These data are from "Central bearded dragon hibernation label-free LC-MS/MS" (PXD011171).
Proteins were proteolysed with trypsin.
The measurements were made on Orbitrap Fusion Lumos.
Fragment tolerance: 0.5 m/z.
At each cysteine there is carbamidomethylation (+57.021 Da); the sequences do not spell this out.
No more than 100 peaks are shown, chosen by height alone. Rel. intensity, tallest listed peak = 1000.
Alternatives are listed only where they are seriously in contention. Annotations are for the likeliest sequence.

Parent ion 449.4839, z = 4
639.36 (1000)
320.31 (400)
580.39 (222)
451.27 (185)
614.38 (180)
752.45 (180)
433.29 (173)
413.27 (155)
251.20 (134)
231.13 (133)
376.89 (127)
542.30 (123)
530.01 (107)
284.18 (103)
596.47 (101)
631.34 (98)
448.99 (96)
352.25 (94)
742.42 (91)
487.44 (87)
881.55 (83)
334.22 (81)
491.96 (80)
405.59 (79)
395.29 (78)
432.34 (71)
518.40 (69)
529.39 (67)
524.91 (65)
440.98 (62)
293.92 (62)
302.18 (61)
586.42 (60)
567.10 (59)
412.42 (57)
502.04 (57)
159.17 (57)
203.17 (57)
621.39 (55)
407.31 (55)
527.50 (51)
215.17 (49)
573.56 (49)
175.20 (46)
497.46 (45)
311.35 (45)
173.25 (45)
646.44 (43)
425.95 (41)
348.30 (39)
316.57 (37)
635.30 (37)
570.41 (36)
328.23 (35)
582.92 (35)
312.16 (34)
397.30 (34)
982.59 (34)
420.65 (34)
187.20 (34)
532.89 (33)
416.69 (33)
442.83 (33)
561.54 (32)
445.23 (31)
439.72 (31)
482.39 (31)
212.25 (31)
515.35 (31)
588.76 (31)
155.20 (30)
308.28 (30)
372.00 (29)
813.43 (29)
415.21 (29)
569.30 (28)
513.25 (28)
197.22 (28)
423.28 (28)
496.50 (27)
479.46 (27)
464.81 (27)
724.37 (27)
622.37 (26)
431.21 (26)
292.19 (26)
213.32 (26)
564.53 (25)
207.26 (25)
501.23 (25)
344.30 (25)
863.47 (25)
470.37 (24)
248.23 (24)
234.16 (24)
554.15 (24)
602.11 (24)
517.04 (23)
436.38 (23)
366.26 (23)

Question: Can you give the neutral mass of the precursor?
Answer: The expression (m/z − 1.00728) × 4 evaluates to 1793.906 Da.

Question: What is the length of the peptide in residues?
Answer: Residue count: 15.

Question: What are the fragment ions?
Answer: 175.20 y1, 251.20 b2, 320.31 y5++, 334.22 b3-H2O, 352.25 b3, 376.89 y6++, 395.29 y3-H2O, 413.27 y3, 433.29 b4-H2O, 542.30 y4, 614.38 b5, 621.39 y5-H2O, 639.36 y5, 724.37 b6-H2O, 742.42 b6 or b13++, 752.45 y6, 813.43 b7, 881.55 y7, 982.59 y8

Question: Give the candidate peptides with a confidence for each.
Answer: LHTVYQATELPETHR, 99%

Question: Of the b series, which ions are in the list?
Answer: b2, b3, b5 and b7.